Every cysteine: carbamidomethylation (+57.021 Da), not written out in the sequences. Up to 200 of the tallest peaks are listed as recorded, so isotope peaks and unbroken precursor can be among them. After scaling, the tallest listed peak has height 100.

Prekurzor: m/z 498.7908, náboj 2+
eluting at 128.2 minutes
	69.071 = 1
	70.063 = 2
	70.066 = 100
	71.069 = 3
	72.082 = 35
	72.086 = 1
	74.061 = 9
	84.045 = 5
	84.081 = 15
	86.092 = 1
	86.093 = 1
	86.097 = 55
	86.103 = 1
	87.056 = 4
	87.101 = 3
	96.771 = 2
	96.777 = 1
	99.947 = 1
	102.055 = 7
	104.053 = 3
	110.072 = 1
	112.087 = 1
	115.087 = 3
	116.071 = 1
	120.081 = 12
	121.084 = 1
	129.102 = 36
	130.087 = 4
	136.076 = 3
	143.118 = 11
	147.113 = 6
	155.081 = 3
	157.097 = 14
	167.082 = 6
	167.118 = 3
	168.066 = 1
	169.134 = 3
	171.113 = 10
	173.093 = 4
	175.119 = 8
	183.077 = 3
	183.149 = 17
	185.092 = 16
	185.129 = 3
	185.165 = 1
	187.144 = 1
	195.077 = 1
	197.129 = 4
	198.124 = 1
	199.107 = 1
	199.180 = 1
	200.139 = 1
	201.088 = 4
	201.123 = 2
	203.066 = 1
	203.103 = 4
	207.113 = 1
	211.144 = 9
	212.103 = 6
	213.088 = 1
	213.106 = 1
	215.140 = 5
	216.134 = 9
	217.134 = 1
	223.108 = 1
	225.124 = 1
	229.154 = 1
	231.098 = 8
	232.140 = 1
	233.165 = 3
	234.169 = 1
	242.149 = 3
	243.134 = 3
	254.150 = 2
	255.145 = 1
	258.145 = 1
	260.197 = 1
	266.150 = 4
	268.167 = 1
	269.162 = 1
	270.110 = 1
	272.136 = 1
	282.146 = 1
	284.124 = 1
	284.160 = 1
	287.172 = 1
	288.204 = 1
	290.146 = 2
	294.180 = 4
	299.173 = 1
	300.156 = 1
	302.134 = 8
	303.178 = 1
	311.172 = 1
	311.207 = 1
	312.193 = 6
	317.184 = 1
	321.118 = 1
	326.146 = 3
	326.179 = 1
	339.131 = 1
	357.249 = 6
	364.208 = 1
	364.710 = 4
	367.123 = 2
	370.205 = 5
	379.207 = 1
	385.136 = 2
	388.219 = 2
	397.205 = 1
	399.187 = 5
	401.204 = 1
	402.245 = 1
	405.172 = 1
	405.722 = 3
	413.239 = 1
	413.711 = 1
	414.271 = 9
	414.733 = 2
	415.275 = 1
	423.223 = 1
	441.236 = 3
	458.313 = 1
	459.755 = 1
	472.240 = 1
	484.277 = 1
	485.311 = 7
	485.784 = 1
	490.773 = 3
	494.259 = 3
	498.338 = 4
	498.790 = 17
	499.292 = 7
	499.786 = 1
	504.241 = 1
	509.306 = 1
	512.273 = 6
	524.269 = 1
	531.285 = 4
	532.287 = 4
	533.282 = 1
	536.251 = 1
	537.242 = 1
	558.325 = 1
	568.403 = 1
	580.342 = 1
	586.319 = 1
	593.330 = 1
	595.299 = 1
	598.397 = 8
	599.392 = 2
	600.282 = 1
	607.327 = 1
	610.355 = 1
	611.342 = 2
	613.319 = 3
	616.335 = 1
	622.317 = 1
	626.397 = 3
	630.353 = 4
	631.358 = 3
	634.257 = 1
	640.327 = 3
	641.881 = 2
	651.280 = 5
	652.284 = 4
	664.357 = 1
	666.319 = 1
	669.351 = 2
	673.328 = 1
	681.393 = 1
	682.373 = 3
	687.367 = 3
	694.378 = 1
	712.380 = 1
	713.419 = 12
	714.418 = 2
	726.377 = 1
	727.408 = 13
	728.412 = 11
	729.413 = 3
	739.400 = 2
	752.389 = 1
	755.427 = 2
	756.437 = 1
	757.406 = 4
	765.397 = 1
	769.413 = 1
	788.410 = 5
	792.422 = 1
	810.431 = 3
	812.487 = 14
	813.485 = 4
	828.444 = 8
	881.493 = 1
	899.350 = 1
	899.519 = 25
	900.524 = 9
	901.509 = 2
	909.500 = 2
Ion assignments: imm. P = 70.066, imm. P 13C = 71.069, imm. V = 72.082, imm. K-NH3 = 84.081, imm. L/I = 86.097, imm. L/I 13C = 87.101, y1-H2O+ = 129.102, y1-NH3+ = 130.087, y1+ = 147.113, int GP = 155.081, a2+ = 157.097, b2-H2O+ = 167.082, int PL-CO = 183.149, b2+ = 185.092, int LA = 185.129, int PL = 211.144, int LAG = 242.149, y2+ = 260.197, b3-H2O+ = 266.150, int GPL = 268.167, int SVD-H2O = 284.124, b3+ = 284.160, int DLA = 300.156, int SVD = 302.134, y3+ = 357.249, b4+ = 399.187, y4+ = 414.271, y4+ 13C = 415.275, a5+ = 484.277, y5+ = 485.311, b5-H2O+ = 494.259, parent++ = 498.790, parent++ 13C = 499.292, b5+ = 512.273, y6+ = 598.397, b7-H2O+ = 622.317, b7+ = 640.327, y7+ = 713.419, y7+ 13C = 714.418, y8+ = 812.487, y8+ 13C = 813.485, y9+ = 899.519, y9+ 13C = 900.524
First choice: PSVDLAGPLK (99%)
Modified residues: none | Elemental formula: C45H77N11O14 | Theoretical neutral mass: 995.5651 Da | Bond coverage: 9 of 9 | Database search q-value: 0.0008 | Neutral mass: 995.567 Da | Order not shown by the fragments: none

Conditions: Enzymatic digestion was performed using trypsin. These are HCD spectra acquired on Q Exactive.